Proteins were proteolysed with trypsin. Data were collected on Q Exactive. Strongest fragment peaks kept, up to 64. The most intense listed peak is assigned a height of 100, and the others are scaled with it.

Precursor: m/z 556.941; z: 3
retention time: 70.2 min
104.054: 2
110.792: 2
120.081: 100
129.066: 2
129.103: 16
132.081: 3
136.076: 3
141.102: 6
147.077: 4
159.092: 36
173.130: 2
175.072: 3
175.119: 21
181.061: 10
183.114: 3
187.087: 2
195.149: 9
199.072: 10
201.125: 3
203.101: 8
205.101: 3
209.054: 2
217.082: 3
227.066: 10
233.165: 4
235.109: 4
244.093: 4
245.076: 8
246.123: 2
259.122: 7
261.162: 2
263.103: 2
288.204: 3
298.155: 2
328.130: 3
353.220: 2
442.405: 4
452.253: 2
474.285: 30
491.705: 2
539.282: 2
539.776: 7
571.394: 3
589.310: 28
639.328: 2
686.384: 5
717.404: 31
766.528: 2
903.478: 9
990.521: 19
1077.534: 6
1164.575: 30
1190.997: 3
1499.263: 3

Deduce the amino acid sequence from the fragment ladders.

Taking the precursor at m/z 556.941 with its charge of 3+, we get a neutral mass of 1667.801 Da.

y-ion ladder, read starting at the C-terminus, from H2O plus a proton (19.018):
y1 175.119: +156.101 = R
y2 288.204: +113.085 = L/I
y3 474.285: +186.081 = W
y4 589.310: +115.025 = D
y5 717.404: +128.094 = K
y6 903.478: +186.074 = W
y7 990.521: +87.043 = S
y8 1077.534: +87.013 = S
y9 1164.575: +87.041 = S
The last y ion falls 504.23 short of MH+, which corresponds to an open gap

Reading, N- to C-terminus: <504.23>SSSWKDWLR (unresolved stretches are given as masses). Read L as L or I.

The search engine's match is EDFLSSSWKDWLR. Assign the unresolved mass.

EDFL accounts for the 504.23 gap (calc. 504.222).
Whole peptide: calculated 1667.794 Da, measured 1667.801.

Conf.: 99%
Peak labels:
imm F 120.081
internal SS-CO 147.077
imm W 159.092
internal LS-CO 173.130
internal SS 175.072
y1 175.119
internal LS-H2O 183.114
internal LS 201.125
a2 217.082
b2-H2O 227.066
internal FL-CO 233.165
internal DF-CO 235.109
b2 245.076
internal FL 261.162
internal DF 263.103
y2 288.204
y6^2 452.253
y3 474.285
y8^2 539.282
y4 589.310
y10^2 639.328
y5 717.404
y6 903.478
y7 990.521
y8 1077.534
y9 1164.575